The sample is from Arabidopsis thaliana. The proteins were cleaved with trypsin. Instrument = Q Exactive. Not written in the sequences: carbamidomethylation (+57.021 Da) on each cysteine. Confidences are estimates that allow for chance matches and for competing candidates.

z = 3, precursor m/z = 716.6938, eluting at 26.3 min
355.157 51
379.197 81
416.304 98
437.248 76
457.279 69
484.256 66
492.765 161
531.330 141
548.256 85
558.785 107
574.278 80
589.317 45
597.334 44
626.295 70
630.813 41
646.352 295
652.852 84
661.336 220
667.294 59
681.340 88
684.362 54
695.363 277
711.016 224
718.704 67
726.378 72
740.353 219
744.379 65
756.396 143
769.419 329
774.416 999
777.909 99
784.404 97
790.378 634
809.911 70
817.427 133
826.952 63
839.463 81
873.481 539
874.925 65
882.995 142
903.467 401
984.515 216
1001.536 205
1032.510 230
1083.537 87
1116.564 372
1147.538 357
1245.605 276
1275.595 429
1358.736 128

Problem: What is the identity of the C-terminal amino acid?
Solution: The residue is arginine (R).

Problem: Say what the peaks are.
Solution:
416.30	y3
531.33	y4
646.35	y5
774.42	y6
873.48	y7
437.25	y7^2+
1001.54	y8
1116.56	y9
558.79	y9^2+
1245.61	y10
744.38	y12^2+
548.26	b5
661.34	b6
790.38	b7
903.47	b8
1032.51	b9
1147.54	b10
574.28	b10^2+
1275.60	b11
756.40	y6-H2O
379.20	y6-NH3^2+
984.52	y8-NH3
492.77	y8-NH3^2+
484.26	b5-CH4SO
726.38	b7-CH4SO
839.46	b8-CH4SO
1083.54	b10-CH4SO
695.36	precursor-CH4SO^3+
711.02	precursor-NH3^3+

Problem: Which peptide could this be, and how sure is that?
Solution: KGM[Oxidation]SQLELEDQVQDDLKR
ID confidence: 99%

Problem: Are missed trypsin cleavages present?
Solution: Yes, 2: after K1 and K17.